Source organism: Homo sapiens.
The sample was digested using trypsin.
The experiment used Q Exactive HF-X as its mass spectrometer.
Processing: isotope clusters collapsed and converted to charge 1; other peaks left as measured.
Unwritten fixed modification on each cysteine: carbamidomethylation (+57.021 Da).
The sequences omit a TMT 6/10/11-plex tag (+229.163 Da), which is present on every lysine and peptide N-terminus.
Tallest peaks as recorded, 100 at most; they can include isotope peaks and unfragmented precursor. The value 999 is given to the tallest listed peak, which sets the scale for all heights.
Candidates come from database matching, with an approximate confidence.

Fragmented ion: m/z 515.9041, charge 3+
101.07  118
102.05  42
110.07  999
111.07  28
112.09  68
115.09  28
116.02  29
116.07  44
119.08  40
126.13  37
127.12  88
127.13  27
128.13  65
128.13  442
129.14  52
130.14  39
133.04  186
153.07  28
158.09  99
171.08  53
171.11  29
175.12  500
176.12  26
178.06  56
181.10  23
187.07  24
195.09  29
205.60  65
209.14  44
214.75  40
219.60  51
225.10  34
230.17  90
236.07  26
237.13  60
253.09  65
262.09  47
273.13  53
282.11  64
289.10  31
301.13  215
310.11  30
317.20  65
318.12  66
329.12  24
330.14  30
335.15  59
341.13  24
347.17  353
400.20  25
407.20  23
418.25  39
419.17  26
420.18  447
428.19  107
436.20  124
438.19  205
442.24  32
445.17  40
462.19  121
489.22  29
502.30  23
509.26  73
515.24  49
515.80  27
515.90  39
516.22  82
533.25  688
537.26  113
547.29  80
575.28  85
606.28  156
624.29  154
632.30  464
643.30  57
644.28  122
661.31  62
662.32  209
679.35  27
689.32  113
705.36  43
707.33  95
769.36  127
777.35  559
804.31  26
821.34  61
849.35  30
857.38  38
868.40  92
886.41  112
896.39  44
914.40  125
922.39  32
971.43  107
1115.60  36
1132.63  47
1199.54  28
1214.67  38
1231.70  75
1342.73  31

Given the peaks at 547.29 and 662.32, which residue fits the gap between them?
The separation is 115.03, consistent with aspartate (D) at residue mass 115.03.

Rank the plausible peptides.
STEDDHGLDGDR, confident, 99%

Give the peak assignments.
175.12 y1
347.17 y3
462.19 y4
575.28 y5
632.30 y6
769.36 y7
317.20 b1
418.25 b2
547.29 b3
662.32 b4
777.35 b5
914.40 b6
971.43 b7
1199.54 b9
158.09 y1-NH3
330.14 y3-NH3
445.17 y4-NH3
896.39 b6-H2O
886.41 a6
515.90 precursor(3+)
171.11 int. GL
195.09 int. HG
225.10 int. DH-CO
253.09 int. DH
310.11 int. DHG
102.05 immonium E
110.07 immonium H
112.09 immonium R-NH3
230.17 cleaved tag
126.13 reporter ion
127.12 reporter ion
127.13 reporter ion
128.13 reporter ion
128.13 reporter ion
129.14 reporter ion
130.14 reporter ion
111.07 immonium H 13C
176.12 y1 13C

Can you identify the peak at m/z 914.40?
Ion b6 is the peak at m/z 914.40: the first 6 residues (STEDDH), charge 1+.

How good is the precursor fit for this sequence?
We calculate m/z 515.9041, so the error is -0.1 ppm.

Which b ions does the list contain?
b1, b2, b3, b4, b5, b6, b7 and b9.